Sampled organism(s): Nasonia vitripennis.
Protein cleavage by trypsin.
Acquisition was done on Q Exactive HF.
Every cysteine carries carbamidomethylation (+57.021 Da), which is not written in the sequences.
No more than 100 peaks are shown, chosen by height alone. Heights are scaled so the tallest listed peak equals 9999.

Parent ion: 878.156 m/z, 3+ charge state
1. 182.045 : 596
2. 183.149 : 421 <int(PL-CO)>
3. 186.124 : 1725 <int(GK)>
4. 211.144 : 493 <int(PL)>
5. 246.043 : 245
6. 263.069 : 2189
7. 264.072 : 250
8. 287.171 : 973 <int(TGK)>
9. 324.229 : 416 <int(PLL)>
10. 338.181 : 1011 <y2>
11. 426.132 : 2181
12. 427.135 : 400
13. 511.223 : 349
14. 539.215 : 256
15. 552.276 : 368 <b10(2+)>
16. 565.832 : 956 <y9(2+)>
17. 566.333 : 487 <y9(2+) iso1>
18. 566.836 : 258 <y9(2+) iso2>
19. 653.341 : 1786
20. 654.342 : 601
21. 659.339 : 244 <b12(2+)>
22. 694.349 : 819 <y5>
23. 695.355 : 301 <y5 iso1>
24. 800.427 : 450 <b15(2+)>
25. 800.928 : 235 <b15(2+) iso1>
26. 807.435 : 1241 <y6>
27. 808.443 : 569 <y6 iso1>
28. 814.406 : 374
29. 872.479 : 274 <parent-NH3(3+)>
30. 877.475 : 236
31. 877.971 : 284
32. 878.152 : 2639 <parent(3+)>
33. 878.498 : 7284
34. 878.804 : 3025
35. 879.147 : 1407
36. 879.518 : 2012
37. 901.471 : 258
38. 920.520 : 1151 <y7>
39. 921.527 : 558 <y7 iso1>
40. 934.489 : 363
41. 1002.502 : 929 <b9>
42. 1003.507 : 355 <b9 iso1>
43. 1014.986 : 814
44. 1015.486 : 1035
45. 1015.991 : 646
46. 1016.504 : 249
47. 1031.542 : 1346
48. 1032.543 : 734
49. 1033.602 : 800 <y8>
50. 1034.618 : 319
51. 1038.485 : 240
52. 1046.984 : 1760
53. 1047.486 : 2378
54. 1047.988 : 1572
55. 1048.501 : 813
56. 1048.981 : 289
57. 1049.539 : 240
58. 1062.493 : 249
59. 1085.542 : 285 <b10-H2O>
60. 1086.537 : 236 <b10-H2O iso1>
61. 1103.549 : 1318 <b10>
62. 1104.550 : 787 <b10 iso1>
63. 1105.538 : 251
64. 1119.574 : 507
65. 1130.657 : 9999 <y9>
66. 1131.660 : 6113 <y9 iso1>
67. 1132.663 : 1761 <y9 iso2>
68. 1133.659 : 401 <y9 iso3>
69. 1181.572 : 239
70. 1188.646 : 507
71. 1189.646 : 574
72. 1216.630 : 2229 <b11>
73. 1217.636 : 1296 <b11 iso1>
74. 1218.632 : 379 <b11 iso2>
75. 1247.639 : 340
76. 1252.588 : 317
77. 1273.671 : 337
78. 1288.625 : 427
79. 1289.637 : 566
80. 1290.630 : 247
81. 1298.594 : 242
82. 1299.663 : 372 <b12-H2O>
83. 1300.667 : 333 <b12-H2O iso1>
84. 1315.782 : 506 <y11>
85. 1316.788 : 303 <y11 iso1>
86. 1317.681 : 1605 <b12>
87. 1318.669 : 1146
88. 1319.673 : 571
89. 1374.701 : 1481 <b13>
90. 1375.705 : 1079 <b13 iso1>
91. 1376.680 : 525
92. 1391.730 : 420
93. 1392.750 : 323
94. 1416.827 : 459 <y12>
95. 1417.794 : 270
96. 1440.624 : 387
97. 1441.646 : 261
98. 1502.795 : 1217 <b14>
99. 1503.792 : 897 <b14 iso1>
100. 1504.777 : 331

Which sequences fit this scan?
AAIQAFREDTITGKPLLLNIEYR, probability 99%